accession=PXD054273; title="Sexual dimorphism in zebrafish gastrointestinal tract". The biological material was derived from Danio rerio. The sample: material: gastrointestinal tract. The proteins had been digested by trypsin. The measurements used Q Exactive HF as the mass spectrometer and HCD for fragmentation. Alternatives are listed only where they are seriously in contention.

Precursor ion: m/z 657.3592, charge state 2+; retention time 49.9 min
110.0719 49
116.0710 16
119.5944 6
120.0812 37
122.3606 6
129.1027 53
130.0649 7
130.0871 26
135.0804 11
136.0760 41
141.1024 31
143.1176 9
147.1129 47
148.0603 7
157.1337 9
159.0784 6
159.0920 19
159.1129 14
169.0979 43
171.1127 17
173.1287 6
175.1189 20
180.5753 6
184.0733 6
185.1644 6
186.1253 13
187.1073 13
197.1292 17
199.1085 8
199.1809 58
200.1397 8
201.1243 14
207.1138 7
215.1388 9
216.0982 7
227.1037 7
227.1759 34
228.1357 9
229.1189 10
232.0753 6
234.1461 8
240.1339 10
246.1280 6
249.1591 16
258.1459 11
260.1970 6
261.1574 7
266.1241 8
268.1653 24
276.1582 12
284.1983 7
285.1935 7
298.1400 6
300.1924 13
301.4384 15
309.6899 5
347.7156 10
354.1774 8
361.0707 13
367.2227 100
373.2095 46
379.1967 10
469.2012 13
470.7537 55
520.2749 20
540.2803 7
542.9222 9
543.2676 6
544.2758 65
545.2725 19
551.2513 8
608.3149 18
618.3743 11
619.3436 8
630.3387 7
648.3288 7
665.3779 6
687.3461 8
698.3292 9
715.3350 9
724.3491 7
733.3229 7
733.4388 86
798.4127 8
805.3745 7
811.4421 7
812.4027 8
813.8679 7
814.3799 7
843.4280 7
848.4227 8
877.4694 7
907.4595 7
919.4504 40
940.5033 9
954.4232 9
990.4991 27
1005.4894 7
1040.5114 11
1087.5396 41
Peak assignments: y1 147.1129 | y2 276.1582 | y3 373.2095 | y4 520.2749 | y5 619.3436 | y7 848.4227 | y8 919.4504 | y9 990.4991 | y10 1087.5396 | y10++ 544.2758 | b2 227.1759 | y1-H2O 129.1027 | y1-NH3 130.0871 | y2-H2O 258.1459 | a2 199.1809 | internal PAA 240.1339 | internal PAAN 354.1774 | immonium F 120.0812
Top hit: ILPAANDVFPEK 99%
PTMs: none
Formula: C61H96N14O18
Calculated monoisotopic mass: 1312.7027 Da
Matched intensity: 33%
Backbone bonds with an ion: 9 of 11
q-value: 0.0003
Protein's organism: Danio rerio
Specificity: one end was not made by the enzyme
Residues whose order the peaks leave open: N6-D7